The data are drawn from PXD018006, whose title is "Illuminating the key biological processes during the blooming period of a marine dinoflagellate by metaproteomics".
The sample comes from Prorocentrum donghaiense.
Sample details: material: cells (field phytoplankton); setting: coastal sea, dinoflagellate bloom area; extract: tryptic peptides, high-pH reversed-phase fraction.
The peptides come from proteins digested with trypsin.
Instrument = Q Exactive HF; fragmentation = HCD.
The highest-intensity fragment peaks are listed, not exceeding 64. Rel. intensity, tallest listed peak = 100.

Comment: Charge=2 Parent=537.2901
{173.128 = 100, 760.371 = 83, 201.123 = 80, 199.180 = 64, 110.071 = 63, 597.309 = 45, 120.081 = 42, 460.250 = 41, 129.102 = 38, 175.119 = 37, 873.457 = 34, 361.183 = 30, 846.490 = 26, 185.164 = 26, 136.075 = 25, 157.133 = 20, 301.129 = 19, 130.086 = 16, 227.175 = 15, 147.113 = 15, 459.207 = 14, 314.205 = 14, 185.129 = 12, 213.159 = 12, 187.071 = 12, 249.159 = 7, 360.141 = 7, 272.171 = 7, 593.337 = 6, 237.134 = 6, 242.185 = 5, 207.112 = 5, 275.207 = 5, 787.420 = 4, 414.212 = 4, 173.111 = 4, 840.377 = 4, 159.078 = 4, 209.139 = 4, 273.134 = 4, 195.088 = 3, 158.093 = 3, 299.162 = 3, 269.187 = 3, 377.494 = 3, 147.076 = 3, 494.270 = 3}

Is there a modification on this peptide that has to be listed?
No, none to report.

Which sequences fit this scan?
SLIYHVGER (0.99)

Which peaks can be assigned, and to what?
immonium H = 110.071; immonium Y = 136.075; y1-NH3 = 158.093; internal GE-CO = 159.078; a2 = 173.128; y1 = 175.119; internal GE = 187.071; internal LI-CO = 199.180; b2 = 201.123; internal HV-CO = 209.139; internal LI = 227.175; internal HV = 237.134; internal YH-CO = 273.134; y5++ = 299.162; internal YH = 301.129; b3 = 314.205; y3 = 361.183; internal IYH = 414.212; y4 = 460.250; y5 = 597.309; y6 = 760.371; y7 = 873.457